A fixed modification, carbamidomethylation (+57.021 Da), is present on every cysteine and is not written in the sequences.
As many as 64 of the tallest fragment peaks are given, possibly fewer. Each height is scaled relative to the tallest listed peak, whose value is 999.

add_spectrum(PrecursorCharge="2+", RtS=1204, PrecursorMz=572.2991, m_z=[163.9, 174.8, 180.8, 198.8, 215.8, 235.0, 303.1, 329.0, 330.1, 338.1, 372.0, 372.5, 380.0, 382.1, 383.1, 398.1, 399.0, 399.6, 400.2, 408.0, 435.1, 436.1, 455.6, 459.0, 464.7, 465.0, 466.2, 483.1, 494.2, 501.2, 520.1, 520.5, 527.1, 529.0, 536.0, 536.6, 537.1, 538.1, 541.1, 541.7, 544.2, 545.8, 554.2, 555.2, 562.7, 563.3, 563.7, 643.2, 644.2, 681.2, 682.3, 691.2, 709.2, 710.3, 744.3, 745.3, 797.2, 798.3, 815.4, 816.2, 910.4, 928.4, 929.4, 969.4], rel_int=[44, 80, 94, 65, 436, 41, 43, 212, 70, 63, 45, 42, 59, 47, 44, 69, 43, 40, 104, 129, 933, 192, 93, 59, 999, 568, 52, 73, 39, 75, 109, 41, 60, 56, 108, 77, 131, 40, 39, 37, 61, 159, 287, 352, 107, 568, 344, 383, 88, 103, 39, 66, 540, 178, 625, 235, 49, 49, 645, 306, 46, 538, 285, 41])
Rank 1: SQLATAHPYR - very strong, 99%
Chemical formula: C50H78N16O15; Mass error: +0.3 ppm; Bond coverage: 7 of 9; Neutral mass: 1142.584 Da; Residues whose order the peaks leave open: S1-Q2, A6-H7
Ion assignments: 338.1 [y2], 435.1 [y3], 643.2 [y5], 744.3 [y6], 815.4 [y7], 408.0 [y7^2], 928.4 [y8], 464.7 [y8^2], 215.8 [b2], 329.0 [b3], 400.2 [b4], 501.2 [b5], 709.2 [b7], 969.4 [b9], 798.3 [y7-NH3], 910.4 [y8-H2O], 382.1 [b4-H2O], 483.1 [b5-H2O], 691.2 [b7-H2O], 544.2 [a6], 554.2 [b6-H2O or y4-H2O], 555.2 [b6-NH3 or y4-NH3], 563.3 [prec-H2O^2], 436.1 [y3 13C], 644.2 [y5 13C], 710.3 [b7 13C], 745.3 [y6 13C], 816.2 [y7 13C], 929.4 [y8 13C]

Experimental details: The sample analysed here came from Rhizobium cf. leguminosarum. Conditions of this sample: material: whole cell lysate; treatment: sulfoquinovose. The sample was digested using trypsin. The spectra come from LTQ Orbitrap Elite, and fragmentation was by CID. Fragment tolerance: 0.5 m/z.